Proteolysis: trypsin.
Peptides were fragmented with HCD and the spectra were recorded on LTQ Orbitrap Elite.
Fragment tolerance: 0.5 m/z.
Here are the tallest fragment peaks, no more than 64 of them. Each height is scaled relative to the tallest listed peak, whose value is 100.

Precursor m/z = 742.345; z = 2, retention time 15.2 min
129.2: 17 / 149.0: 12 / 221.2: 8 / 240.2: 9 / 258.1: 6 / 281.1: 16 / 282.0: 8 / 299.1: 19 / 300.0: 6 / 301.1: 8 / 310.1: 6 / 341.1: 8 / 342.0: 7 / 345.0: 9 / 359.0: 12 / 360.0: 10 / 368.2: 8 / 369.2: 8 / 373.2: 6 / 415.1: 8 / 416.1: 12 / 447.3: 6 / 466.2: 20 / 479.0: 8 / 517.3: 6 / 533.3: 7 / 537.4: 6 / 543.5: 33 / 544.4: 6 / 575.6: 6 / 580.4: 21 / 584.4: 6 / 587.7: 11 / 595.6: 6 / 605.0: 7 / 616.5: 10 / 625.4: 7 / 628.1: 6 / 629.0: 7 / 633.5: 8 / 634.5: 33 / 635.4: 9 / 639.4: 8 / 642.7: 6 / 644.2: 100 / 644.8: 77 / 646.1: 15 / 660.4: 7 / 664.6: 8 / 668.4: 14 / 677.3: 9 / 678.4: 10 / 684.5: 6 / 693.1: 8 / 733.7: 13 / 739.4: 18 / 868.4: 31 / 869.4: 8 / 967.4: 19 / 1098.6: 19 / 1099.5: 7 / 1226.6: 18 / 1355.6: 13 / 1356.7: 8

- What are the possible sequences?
  KEQMVEASDGYAR
Conf.: 0.99
Alternative assignments: -

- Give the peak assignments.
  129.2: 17 [n/a] / 149.0: 12 [n/a] / 221.2: 8 [n/a] / 240.2: 9 [b2-H2O] / 258.1: 6 [b2] / 281.1: 16 [n/a] / 282.0: 8 [n/a] / 299.1: 19 [n/a] / 300.0: 6 [n/a] / 301.1: 8 [n/a] / 310.1: 6 [n/a] / 341.1: 8 [n/a] / 342.0: 7 [n/a] / 345.0: 9 [n/a] / 359.0: 12 [n/a] / 360.0: 10 [n/a] / 368.2: 8 [b3-H2O] / 369.2: 8 [n/a] / 373.2: 6 [n/a] / 415.1: 8 [n/a] / 416.1: 12 [n/a] / 447.3: 6 [n/a] / 466.2: 20 [y4] / 479.0: 8 [n/a] / 517.3: 6 [b4] / 533.3: 7 [n/a] / 537.4: 6 [n/a] / 543.5: 33 [n/a] / 544.4: 6 [n/a] / 575.6: 6 [n/a] / 580.4: 21 [n/a] / 584.4: 6 [n/a] / 587.7: 11 [n/a] / 595.6: 6 [n/a] / 605.0: 7 [y11-H2O++] / 616.5: 10 [b5] / 625.4: 7 [n/a] / 628.1: 6 [n/a] / 629.0: 7 [n/a] / 633.5: 8 [n/a] / 634.5: 33 [n/a] / 635.4: 9 [n/a] / 639.4: 8 [n/a] / 642.7: 6 [n/a] / 644.2: 100 [n/a] / 644.8: 77 [n/a] / 646.1: 15 [n/a] / 660.4: 7 [n/a] / 664.6: 8 [n/a] / 668.4: 14 [y6] / 677.3: 9 [n/a] / 678.4: 10 [y12++] / 684.5: 6 [n/a] / 693.1: 8 [n/a] / 733.7: 13 [prec-H2O++] / 739.4: 18 [y7] / 868.4: 31 [y8] / 869.4: 8 [y8 iso1] / 967.4: 19 [y9] / 1098.6: 19 [y10] / 1099.5: 7 [y10 iso1] / 1226.6: 18 [y11] / 1355.6: 13 [y12] / 1356.7: 8 [y12 iso1]

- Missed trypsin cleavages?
  No cut occurred after K1, so the count is 1.

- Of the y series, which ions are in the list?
  y4, y6, y7, y8, y9, y10, y11 and y12.